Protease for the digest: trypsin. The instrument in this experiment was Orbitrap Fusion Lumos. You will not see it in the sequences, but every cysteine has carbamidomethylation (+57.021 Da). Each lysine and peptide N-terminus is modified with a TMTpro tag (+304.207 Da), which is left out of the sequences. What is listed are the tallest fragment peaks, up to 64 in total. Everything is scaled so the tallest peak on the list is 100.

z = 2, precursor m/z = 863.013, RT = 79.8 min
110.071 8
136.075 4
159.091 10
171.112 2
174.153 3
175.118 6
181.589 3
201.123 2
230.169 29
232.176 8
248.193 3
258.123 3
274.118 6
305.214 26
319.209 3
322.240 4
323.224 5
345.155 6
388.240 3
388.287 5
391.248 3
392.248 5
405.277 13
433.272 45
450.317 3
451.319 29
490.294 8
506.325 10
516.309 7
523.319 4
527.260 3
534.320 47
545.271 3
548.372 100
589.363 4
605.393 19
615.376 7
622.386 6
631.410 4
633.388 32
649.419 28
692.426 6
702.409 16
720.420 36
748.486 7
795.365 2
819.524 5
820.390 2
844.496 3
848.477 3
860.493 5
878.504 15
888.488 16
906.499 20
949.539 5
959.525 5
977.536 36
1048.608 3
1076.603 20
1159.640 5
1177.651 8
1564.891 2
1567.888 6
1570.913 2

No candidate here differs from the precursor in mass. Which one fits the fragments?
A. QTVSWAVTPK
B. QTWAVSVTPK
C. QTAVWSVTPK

Choose A, QTVSWAVTPK. A count of matched b and y ions gives 13 for A, 9 for B and 9 for C.

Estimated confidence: 99%
Identified fragments: 159.091: Imm-W, 171.112: int. AV, 201.123: int. TV, 258.123: int. WA, 274.118: int. SW, 305.214: whole tag, 345.155: int. SWA, 405.277: a1, 433.272: b1, 451.319: y1, 506.325: a2, 516.309: b2-H2O, 534.320: b2, 548.372: y2, 605.393: a3, 615.376: b3-H2O, 631.410: y3-H2O, 633.388: b3, 649.419: y3, 692.426: a4, 702.409: b4-H2O, 720.420: b4, 748.486: y4, 819.524: y5, 878.504: a5, 888.488: b5-H2O, 906.499: b5, 949.539: a6, 959.525: b6-H2O, 977.536: b6, 1048.608: a7, 1076.603: b7, 1159.640: b8-H2O, 1177.651: b8